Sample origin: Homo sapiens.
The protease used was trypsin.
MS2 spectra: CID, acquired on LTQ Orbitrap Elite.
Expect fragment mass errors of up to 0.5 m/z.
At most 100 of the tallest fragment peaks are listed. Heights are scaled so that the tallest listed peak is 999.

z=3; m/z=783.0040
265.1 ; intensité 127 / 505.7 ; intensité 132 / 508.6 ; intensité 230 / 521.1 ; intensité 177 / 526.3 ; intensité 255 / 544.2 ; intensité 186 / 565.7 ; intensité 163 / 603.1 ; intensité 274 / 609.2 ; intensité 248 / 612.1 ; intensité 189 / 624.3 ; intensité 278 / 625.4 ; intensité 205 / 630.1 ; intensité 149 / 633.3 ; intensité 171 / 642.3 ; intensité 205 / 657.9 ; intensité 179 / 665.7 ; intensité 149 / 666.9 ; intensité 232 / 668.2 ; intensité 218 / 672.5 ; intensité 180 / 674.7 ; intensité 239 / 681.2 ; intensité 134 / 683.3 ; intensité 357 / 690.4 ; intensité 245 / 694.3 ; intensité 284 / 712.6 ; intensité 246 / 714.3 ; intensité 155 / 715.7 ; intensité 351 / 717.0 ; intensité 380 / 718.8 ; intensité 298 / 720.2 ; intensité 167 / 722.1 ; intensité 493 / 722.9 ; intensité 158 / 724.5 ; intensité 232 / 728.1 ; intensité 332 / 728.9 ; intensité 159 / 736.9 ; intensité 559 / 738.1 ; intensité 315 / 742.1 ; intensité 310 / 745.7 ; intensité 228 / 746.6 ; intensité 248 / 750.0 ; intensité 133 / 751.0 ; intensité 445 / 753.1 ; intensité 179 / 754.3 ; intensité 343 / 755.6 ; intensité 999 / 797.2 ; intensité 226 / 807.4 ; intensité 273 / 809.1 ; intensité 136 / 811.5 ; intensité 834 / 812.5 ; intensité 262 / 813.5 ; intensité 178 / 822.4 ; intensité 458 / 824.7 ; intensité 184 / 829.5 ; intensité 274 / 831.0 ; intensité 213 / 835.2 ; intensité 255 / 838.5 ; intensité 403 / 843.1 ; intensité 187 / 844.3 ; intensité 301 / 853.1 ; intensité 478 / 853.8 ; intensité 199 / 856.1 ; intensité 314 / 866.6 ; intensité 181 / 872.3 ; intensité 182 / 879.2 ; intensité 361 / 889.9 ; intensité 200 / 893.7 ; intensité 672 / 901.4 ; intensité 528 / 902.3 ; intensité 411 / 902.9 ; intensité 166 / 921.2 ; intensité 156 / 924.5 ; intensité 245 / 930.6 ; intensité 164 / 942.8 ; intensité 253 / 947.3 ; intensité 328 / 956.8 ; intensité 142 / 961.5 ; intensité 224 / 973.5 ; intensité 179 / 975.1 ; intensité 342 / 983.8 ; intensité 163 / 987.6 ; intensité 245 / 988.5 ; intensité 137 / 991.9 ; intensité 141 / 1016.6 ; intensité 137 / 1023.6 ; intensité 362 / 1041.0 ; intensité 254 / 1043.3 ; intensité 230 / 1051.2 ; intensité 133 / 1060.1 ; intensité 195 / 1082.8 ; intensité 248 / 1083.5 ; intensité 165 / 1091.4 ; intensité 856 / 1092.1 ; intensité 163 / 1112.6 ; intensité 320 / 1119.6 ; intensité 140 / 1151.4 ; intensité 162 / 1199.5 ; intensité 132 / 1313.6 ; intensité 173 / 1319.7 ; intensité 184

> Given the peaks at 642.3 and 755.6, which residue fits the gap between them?
The step is 113.3; leucine or isoleucine (L/I) has residue mass 113.1 and matches it.

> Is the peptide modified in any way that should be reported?
Yes. Modification entry: carbamidomethylation on C9.

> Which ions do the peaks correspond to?
544.2 [y4]; 565.7 [b10^2]; 609.2 [b11^2]; 624.3 [b6-H2O]; 642.3 [b6]; 666.9 [b12^2]; 751.0 [b14-H2O^2]; 755.6 [b7]; 829.5 [y6]; 853.1 [b15^2]; 975.1 [b17-H2O^2]; 983.8 [b17^2]; 1016.6 [b9]; 1041.0 [b18^2]; 1091.4 [b19^2]

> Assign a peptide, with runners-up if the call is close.
1. SHSTQTLTC[Carbamidomethyl]NSDGEWVYNTF (confidence 99%)

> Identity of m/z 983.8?
The signal at m/z 983.8 is annotated b17^2: the first 17 residues (SHSTQTLTCNSDGEWVY), charge 2+.

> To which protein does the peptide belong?
C4b-binding protein alpha chain (C4BPA, P04003), residues 88 to 107.

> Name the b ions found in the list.
b6, b7, b9, b10, b11, b12, b15, b17, b18 and b19.